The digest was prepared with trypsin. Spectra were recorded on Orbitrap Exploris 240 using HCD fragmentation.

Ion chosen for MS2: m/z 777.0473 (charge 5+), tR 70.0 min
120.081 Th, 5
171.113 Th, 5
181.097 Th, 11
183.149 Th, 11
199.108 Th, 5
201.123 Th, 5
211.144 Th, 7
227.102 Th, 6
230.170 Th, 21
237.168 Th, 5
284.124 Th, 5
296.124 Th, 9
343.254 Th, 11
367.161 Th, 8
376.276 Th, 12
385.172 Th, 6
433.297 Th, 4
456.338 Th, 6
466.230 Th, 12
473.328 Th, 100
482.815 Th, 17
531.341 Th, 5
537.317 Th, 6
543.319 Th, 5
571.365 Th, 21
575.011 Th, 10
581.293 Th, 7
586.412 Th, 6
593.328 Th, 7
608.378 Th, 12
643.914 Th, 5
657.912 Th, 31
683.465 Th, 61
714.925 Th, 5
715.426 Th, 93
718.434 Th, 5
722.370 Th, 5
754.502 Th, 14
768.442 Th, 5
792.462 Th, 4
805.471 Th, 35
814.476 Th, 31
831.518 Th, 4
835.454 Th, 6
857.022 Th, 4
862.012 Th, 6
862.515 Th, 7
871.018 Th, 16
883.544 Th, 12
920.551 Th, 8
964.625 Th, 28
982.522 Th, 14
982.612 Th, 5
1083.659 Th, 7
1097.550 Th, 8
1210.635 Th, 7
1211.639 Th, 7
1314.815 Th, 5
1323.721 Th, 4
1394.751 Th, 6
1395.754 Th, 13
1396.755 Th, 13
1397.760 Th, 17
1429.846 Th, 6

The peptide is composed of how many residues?
31 residues.

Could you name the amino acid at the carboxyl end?
That is lysine (K).

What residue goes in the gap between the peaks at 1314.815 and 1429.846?
The gap amounts to 115.031; the matching residue is aspartate (D) at residue mass 115.027.

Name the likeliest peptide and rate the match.
  (+229.16)-K(+229.16)YTLPPGVDPTLVSSSLSPEGTLTVEAPLPK(+229.16) (99%)

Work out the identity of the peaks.
- y1, 376.276
- y2, 473.328
- y2^2, 237.168
- y3, 586.412
- y4, 683.465
- y5, 754.502
- y6, 883.544
- y7, 982.612
- y8, 1083.659
- b4, 964.625
- b4^2, 482.815
- b5^2, 531.341
- b7^2, 608.378
- b8, 1314.815
- b8^2, 657.912
- b9, 1429.846
- b9^2, 715.426
- b11^2, 814.476
- b12^2, 871.018
- b13^2, 920.551
- b11-18^2, 805.471
- b12-18^2, 862.012
- internal-PT-28, 171.113
- internal-PT-18, 181.097
- internal-LP-28, 183.149
- internal-PT, 199.108
- internal-SL, 201.123
- internal-LP, 211.144
- internal-PE, 227.102
- internal-PEG, 284.124
- internal-PEGT, 385.172
- internal-PPGVD, 466.230
- tag ion, 230.170
- b12-18^2 isotope, 862.515

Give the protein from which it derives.
Heat shock protein beta-1 (Hspb1, P14602), residues 145 to 175.

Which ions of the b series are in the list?
b4, b5, b7, b8, b9, b11, b12 and b13.

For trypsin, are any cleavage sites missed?
Missed after K1; count 1.

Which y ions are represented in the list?
y1, y2, y3, y4, y5, y6, y7 and y8.